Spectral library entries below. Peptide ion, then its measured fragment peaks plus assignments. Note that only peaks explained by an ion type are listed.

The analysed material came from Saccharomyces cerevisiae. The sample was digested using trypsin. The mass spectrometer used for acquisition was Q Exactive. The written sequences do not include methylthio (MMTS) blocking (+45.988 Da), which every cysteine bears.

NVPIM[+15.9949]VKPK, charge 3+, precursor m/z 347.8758
BEGIN PEAKS
86.0965 ... 999 <L/I immonium>
186.1226 ... 739 <a2>
84.0809 ... 404 <K-NH3 immonium>
147.1120 ... 357 <y1>
129.1018 ... 344 <y1-H2O>
414.7526 ... 256 <y7++>
244.1640 ... 206 <y2>
618.3588 ... 178 <y5>
554.3635 ... 159 <y5-CH4SO>
130.0857 ... 145 <y1-NH3>
87.0554 ... 138 <a1>
366.2251 ... 135 <y6++>
358.1781 ... 134 <int. PIM[+15.9949]>
74.0604 ... 64 <y1++>
382.7525 ... 60 <y7-CH4SO++>
731.4465 ... 58 <y6>
471.3256 ... 56 <y4>
226.1538 ... 55 <y2-H2O>
214.1167 ... 38 <b2>
END PEAKS
Certainty: very high, 99%

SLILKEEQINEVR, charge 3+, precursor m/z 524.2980
BEGIN PEAKS
173.1280 ... 999 <a2>
175.1184 ... 818 <y1>
201.1232 ... 389 <b2>
1016.5016 ... 322 <y8>
517.2724 ... 214 <y4>
887.4607 ... 191 <y7>
758.4141 ... 188 <y6>
572.7983 ... 185 <y9++>
158.0918 ... 157 <y1-NH3>
274.1868 ... 157 <y2>
629.3445 ... 89 <y10++>
630.3627 ... 77 <y5>
112.0869 ... 71 <R-NH3 immonium>
1144.5981 ... 67 <y9>
500.2412 ... 57 <y4-NH3>
END PEAKS
Certainty: very high, 99%

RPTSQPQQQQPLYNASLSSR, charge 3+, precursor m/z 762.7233
BEGIN PEAKS
1107.5748 ... 999 <y10>
570.2969 ... 529 <b5>
897.4343 ... 298 <y8>
795.3981 ... 221 <b7>
734.3706 ... 211 <y7>
1179.5760 ... 190 <b10>
923.4635 ... 151 <b8>
549.2982 ... 129 <y5>
1051.5177 ... 125 <b9>
226.1170 ... 119 <int. QP>
610.2890 ... 62 <int. PQQQQ>
1010.5219 ... 61 <y9>
542.3031 ... 59 <a5>
620.3293 ... 53 <y6>
354.1760 ... 52 <int. QPQ>
257.1231 ... 49 <int. QQ>
590.2957 ... 47 <b10++>
462.2360 ... 39 <b8++>
374.2036 ... 35 <int. PLY>
END PEAKS
Certainty: very high, 99%

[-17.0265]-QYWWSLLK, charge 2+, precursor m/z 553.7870
BEGIN PEAKS
159.0909 ... 999 <W immonium>
646.3855 ... 461 <y5>
147.1125 ... 350 <y1>
460.3127 ... 349 <y4>
86.0966 ... 339 <L/I immonium>
260.1963 ... 118 <y2>
END PEAKS
Certainty: very high, 99%